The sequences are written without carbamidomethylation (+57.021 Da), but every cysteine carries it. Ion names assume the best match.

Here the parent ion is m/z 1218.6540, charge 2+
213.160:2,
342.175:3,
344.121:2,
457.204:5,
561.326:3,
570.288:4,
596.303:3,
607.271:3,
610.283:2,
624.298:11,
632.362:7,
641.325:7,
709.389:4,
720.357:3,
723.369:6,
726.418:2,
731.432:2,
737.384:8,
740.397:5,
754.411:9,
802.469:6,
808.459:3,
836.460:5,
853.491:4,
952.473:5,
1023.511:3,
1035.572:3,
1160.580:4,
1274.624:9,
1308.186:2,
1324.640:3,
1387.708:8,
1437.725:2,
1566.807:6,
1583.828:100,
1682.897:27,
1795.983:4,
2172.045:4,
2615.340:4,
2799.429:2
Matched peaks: [(1583.828, "y15"), (1682.897, "y16"), (624.298, "b6-NH3"), (754.411, "b7"), (1274.624, "y12"), (737.384, "b7-NH3"), (1387.708, "y13"), (641.325, "b6"), (632.362, "y6"), (802.469, "y8"), (1566.807, "y15-NH3"), (836.460, "b8-NH3"), (457.204, "int(LDNN)"), (1795.983, "y17"), (1160.580, "y11"), (561.326, "y5"), (342.175, "int(NNI)"), (731.432, "y7"), (213.160, "int(IV)"), (726.418, "a7"), (344.121, "int(DNN)")]
Top candidate: ALLDNNIVPVINENDAVATAEIK [very likely]
Formula: C106H178N28O37
Theoretical neutral mass: 2435.2908 Da
Precursor mass error: +1.1 ppm
Share of listed intensity explained: 77%
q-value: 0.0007
Measured neutral mass: 2435.293 Da
Stretches of unproven order: A1-N6, P9-V10, E13-D15, T19-K23

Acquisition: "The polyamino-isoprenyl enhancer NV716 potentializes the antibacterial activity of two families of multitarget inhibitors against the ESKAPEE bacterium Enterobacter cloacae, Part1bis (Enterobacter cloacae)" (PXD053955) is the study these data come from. The sample was obtained from Enterobacter cloacae. Recorded for this sample: strain: ATCC 23355; material: cell lysate; extract: streptavidin enrichment of click-labelled proteins. Proteins were subjected to digestion with trypsin. For these measurements the instrument was Q Exactive Plus. The software merged each recognised isotope cluster into one peak at charge 1.